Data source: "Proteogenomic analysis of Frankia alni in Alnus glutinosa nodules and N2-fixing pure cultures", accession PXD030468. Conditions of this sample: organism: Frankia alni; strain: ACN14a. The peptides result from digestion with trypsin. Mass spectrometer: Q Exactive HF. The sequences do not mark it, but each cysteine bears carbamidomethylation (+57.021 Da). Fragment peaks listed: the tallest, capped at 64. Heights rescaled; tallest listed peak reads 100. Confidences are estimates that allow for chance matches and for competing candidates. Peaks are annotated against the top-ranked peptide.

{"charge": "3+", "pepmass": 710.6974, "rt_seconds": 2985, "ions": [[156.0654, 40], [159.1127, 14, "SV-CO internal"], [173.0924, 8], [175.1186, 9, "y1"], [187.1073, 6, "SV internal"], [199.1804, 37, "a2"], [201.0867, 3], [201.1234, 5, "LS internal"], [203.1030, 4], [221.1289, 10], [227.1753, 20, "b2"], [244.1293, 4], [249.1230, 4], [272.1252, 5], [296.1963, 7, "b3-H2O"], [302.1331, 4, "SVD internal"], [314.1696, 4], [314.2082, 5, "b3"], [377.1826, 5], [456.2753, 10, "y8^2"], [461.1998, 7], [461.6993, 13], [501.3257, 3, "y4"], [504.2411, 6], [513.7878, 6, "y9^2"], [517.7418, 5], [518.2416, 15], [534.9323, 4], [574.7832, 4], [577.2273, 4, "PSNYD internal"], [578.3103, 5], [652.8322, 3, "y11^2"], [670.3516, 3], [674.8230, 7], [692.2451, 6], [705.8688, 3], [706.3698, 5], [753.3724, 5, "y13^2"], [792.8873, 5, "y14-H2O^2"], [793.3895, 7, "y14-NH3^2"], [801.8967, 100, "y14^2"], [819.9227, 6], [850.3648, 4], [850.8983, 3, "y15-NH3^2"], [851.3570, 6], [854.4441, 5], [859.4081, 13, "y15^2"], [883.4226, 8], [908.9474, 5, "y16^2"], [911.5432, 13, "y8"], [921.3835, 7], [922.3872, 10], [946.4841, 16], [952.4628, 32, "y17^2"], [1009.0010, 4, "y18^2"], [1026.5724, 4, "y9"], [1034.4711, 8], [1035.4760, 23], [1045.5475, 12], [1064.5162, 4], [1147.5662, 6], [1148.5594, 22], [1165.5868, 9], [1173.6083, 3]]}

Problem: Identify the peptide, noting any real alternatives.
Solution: LLSVDPSNYDDAPIEGIRR
How sure: 0.99

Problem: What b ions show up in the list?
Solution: b2 and b3.

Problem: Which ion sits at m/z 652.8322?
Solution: m/z 652.8322 = y11^2; the last 11 residues (YDDAPIEGIRR), charge 2+.